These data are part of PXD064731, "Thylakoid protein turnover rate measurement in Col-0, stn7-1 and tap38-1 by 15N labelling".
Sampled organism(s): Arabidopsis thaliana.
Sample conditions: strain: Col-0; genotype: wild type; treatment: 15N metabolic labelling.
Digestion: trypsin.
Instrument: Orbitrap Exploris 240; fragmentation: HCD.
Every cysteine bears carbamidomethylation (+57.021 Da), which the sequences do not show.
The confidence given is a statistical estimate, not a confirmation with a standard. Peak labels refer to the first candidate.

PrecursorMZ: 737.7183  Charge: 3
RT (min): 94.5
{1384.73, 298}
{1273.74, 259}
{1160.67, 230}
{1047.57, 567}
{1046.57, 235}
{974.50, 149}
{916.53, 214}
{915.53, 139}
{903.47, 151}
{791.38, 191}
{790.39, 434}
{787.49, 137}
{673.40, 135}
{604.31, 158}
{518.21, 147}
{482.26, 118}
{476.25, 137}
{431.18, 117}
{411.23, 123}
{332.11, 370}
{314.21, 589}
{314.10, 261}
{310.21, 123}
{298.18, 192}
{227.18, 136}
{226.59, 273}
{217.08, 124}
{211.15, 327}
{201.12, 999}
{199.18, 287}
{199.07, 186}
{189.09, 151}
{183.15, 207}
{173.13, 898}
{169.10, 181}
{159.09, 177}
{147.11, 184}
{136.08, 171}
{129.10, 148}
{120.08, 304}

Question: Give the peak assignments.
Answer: y1-H2O+ = 129.10, y1+ = 147.11, W immonium = 159.09, a2+ = 189.09, b2-H2O+ = 199.07, b2+ = 217.08, int. SPI = 298.18, int. PIV = 310.21, b3-H2O+ = 314.10, b3+ = 332.11, int. PALE = 411.23, b4+ = 431.18, y5+ = 476.25, int. PALEA = 482.26, b5+ = 518.21, y6+ = 604.31, y7+ = 790.39, y8+ = 903.47, y9+ = 974.50, y13+ = 1384.73

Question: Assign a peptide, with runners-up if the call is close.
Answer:
  DTDVSPIVPALEAIWQNSAGK | 99%